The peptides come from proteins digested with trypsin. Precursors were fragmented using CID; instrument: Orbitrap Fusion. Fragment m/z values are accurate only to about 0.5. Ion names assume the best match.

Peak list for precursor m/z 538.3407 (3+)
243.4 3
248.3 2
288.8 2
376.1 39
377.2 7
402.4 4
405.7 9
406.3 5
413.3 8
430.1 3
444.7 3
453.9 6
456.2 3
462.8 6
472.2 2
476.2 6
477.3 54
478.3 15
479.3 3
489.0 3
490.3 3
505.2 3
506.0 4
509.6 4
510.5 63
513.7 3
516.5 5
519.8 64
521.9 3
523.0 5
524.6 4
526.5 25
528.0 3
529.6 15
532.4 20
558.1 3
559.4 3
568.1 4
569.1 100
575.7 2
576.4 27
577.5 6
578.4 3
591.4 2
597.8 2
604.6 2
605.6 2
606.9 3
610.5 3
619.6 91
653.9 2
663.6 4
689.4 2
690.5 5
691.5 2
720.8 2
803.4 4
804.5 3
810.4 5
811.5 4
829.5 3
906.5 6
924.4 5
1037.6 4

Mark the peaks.
376.1 y1; 477.3 y2; 576.4 y3; 689.4 y4; 490.3 b2; 924.4 b6; 1037.6 b7; 519.8 b7^2; 569.1 b8^2; 619.6 b9^2; 472.2 b2-18; 510.5 b7-18^2; 532.4 p-18^3; 478.3 y2+i; 577.5 y3+i

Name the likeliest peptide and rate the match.
[TMT6plex]-FLLFSSLVTK[TMT6plex], probability 99%

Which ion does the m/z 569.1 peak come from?
The ion observed at m/z 569.1 is b8^2. It represents the first 8 residues (FLLFSSLV), charge 2+.

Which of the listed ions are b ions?
b2, b6, b7, b8 and b9.

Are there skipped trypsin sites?
It has none.

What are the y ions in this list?
y1, y2, y3 and y4.